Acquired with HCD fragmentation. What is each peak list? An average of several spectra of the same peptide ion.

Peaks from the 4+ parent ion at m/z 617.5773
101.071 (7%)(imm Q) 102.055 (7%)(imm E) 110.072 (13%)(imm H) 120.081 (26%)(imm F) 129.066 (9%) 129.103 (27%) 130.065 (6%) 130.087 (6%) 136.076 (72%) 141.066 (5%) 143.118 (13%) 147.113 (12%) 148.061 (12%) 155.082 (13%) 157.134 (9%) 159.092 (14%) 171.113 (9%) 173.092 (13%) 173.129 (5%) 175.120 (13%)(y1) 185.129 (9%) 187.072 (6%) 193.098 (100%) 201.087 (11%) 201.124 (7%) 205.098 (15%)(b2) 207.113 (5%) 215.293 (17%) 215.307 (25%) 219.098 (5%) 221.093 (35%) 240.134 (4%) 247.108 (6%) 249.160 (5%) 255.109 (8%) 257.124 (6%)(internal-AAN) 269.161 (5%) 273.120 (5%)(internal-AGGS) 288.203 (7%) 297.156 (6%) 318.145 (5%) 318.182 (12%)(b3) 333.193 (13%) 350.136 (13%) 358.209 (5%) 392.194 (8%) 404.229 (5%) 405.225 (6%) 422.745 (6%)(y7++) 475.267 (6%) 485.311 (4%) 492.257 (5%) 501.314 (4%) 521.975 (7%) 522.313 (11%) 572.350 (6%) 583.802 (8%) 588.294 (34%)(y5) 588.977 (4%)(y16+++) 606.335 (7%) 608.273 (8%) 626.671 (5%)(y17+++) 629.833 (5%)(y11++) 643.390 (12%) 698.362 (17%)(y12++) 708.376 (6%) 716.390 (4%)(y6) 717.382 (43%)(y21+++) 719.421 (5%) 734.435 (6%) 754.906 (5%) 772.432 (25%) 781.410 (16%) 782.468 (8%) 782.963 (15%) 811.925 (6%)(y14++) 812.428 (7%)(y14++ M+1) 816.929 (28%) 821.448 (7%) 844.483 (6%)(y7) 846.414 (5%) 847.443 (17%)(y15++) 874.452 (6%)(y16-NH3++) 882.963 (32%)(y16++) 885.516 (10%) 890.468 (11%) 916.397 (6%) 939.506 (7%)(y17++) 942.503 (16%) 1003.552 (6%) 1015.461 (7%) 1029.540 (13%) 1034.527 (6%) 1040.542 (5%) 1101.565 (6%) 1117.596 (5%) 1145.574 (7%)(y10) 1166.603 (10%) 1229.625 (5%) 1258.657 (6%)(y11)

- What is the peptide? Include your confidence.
  FGIAGGSIAANIHLEGDKKPMQGR [confident, 99%]

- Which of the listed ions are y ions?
  y1, y5, y6, y7, y10, y11, y12, y14, y15, y16, y17 and y21.